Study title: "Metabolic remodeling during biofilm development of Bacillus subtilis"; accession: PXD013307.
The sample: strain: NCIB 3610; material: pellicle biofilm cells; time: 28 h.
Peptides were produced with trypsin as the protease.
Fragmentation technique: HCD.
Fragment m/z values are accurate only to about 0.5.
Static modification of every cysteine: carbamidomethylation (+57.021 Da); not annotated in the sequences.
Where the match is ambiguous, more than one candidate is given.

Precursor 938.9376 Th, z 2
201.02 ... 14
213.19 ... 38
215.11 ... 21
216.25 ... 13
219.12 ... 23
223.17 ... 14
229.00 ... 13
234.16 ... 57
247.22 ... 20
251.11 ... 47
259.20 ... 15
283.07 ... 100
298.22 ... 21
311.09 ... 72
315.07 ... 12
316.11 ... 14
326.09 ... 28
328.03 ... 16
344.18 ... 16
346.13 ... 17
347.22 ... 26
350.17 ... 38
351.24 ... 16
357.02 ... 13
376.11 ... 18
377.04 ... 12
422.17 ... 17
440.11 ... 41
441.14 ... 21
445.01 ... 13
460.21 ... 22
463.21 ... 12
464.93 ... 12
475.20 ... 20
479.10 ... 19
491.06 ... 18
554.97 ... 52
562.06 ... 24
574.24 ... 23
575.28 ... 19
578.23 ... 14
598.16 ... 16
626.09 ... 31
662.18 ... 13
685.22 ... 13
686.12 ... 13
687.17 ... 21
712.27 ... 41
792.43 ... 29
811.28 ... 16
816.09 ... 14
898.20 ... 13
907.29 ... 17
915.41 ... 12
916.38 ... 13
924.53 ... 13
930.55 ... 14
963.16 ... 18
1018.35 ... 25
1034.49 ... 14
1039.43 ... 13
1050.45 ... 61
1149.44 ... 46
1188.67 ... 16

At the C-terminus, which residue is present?
That is lysine (K).

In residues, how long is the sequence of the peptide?
The peptide is 16 residues long.

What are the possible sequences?
M[Oxidation]YEDAPDDIVHDLLSK
Estimated probability: 0.99

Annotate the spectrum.
234.16 = y2; 283.07 = a2; 311.09 = b2; 347.22 = y3; 422.17 = b3-H2O; 440.11 = b3; 460.21 = y4; 554.97 = b4; 598.16 = a5; 626.09 = b5; 712.27 = y6; 811.28 = y7; 924.53 = y8; 1039.43 = y9